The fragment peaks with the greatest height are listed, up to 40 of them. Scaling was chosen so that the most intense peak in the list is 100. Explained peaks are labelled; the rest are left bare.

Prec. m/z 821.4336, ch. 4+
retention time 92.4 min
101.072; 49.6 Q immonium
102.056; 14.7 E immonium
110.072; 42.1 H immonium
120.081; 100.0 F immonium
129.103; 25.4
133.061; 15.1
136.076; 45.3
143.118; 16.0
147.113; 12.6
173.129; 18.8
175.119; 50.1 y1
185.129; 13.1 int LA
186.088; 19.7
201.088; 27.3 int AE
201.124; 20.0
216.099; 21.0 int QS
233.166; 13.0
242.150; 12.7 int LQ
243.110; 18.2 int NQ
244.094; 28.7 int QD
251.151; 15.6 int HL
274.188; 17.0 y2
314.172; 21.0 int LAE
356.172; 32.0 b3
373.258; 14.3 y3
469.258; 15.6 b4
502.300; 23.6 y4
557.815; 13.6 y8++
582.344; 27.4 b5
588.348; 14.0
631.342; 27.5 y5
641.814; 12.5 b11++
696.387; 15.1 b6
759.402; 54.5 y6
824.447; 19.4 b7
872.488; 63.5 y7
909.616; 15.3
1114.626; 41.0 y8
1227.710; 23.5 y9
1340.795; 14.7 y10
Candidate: FAHLLNQSQQDFLAEAELLK[GG]LQEEVVR - confident
Modified residues: a diglycine remnant of ubiquitin on K20 | Molecular formula: C146H232N40O46 | Theoretical neutral mass: 3281.7044 Da | Error: +0.3 ppm | Matched intensity: 79% | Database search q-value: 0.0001 | Source protein: Ras GTPase-activating-like protein IQGAP3 (IQGAP3, Q86VI3) | Protein positions: 857-883

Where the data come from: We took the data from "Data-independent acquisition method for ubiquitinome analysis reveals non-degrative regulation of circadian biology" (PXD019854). organism=Homo sapiens. Recorded for this sample: strain: U2OS; material: cells; treatment: MG132 (proteasome inhibitor); dose: 10 µM; time: 4 h; medium: DMEM with 10% fetal bovine serum; extract: diGly (K-ε-GG) antibody enrichment; fraction: pool P1. The protein sample was treated with trypsin for digestion. The instrument in this experiment was Q Exactive; ions were fragmented by HCD.